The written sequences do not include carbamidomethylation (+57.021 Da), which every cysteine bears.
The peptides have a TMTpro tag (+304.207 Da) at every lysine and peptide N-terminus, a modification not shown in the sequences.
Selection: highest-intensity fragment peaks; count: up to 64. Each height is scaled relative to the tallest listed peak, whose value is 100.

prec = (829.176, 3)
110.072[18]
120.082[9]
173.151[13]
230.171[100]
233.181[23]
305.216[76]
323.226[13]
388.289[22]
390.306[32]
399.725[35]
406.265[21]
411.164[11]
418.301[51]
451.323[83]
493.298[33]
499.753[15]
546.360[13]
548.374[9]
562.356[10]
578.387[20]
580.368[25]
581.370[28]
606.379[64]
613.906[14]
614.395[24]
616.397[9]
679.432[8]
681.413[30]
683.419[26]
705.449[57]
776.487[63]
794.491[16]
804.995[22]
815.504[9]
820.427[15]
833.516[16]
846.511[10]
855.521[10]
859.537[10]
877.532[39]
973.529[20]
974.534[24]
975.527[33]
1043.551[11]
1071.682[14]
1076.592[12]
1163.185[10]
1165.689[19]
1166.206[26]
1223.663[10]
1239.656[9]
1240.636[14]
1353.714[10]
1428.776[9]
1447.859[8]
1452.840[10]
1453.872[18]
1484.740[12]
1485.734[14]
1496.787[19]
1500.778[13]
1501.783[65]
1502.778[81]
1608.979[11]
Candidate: TSLVATPGIDKLTEK (prob. 99%)
Formula: C93[13C]21H196N20[15N]6O33
Calculated mass: 2484.4985 Da
Explained intensity: 39%
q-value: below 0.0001
Protein: Protein HID1 (Hid1, Q8R1F6)
Order not fixed by the main ion series: P7-D10
Fragment ions: y1 451.323 | y2 580.368 | y3 681.413 | y4 794.491 | y5 2+ 613.906 | y9 1608.979 | y9 2+ 804.995 | y10 2+ 855.521 | b1 406.265 | b2 493.298 | b3 606.379 | b4 705.449 | b5 776.487 | b6 877.532 | b11 2+ 846.511 | y2-H2O 562.356 | b6-H2O 859.537 | a3 578.387 | whole tag 305.216

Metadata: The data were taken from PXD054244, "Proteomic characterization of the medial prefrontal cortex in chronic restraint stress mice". The analysed material came from Mus musculus. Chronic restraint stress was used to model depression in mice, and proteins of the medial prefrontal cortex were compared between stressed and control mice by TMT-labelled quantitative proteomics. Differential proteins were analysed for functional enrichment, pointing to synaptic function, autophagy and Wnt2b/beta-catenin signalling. Recorded for this sample: material: medial prefrontal cortex. Protein digestion was performed with trypsin. Measured on Orbitrap Fusion Lumos.